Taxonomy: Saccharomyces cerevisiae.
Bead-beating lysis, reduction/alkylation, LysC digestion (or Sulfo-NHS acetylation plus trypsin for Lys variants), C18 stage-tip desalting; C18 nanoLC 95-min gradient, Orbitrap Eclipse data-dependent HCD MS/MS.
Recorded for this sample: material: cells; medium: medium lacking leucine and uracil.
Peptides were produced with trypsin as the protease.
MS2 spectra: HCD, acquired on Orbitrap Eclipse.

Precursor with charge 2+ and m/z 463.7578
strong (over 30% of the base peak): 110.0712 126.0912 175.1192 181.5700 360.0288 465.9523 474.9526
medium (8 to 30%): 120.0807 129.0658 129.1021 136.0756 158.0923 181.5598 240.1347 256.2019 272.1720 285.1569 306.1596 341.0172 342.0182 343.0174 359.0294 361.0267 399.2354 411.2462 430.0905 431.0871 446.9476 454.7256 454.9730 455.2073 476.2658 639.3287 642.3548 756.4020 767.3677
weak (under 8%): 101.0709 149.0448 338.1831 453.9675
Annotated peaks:
y1 +R 175.1192
y2 +P 272.1720
y5 +LQE 642.3548
y6 +N 756.4020
b2 +K[Acetyl]N 285.1569
y1-NH3 158.0923
immonium Q 101.0709
immonium K(ac)-NH3 126.0912
Leading candidate: K[Acetyl]NLQEPR
Confidence: high, 98%
Competing matches: none
Modifications: acetylation on K1
Error: +3.1 ppm
Backbone bonds with an ion: 4 of 6
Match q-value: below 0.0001
From protein: Chromosomal passenger complex protein BIR1 (BIR1, P47134)
Precursor neutral mass: 925.501 Da
Residues the ladder does not order: L3-E5